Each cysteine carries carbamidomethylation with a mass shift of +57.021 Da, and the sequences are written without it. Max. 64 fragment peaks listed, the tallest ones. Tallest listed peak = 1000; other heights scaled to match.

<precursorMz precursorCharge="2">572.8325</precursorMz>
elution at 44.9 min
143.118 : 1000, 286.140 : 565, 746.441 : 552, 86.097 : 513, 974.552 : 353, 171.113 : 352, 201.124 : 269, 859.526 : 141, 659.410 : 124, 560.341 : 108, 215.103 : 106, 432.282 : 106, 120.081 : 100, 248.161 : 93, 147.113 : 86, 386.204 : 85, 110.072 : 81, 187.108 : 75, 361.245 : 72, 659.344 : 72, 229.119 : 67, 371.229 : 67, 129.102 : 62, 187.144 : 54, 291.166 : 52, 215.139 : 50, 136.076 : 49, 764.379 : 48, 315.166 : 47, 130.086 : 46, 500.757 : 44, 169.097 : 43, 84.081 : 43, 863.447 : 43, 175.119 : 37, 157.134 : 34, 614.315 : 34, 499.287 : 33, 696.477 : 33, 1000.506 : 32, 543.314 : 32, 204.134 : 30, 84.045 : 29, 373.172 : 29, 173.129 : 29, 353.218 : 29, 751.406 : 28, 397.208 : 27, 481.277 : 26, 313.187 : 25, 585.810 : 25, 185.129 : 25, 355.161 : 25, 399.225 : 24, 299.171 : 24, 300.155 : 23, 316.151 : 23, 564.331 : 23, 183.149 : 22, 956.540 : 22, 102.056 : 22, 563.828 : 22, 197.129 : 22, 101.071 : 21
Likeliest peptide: GIDISVQALTK 0.99
PTMs: none | Molecular formula: C50H89N13O17 | Share of listed intensity explained: 84% | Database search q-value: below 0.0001 | Protein: Cystathionine beta-lyase (metC, Q0KBN9) | Residues: 207-217 | Species: Cupriavidus necator | Measured neutral mass: 1143.650 Da | Residues whose order the peaks leave open: G1-I2
Ions assigned: Q-NH3 immonium at 84.045, K-NH3 immonium at 84.081, L/I immonium at 86.097, Q immonium at 101.071, y1-H2O at 129.102, y1-NH3 at 130.086, a2 at 143.118, y1 at 147.113, internal-AL-CO at 157.134, internal-SV-H2O at 169.097, b2 at 171.113, internal-IS-CO at 173.129, internal-AL at 185.129, internal-SV at 187.108, internal-LT-CO at 187.144, internal-LT-H2O at 197.129, internal-IS at 201.124, internal-LT at 215.139, internal-ID at 229.119, y2 at 248.161, b3 at 286.140, internal-VQA at 299.171, internal-QAL at 313.187, internal-SVQ at 315.166, internal-DIS at 316.151, y3 at 361.245, a4 at 371.229, internal-SVQA at 386.204, b4 at 399.225, y4 at 432.282, y5-NH3 at 543.314, y5 at 560.341, p-H2O²⁺ at 563.828, p-H2O²⁺+i at 564.331, y6 at 659.410, y7 at 746.441, y8 at 859.526, y9-H2O at 956.540, y9 at 974.552
Probably co-isolated: VDAIFGLHVSSGIESGK [z=3] - y2 at 204.134, b2 at 215.103, y3 at 291.166, y8 at 764.379, y9 at 863.447, y10 at 1000.506

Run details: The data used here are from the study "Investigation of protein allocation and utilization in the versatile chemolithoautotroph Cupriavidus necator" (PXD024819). Species: Cupriavidus necator H16. The sample: strain: H16 (DSM 428); genome: GCA_000009285.2; material: whole cells; setting: chemostat steady state; medium: minimal medium, ammonium limitation (fructose carbon source); dilution rate: 0.25 per hour. The peptides result from digestion with trypsin. Run on Q Exactive HF, fragmented with HCD.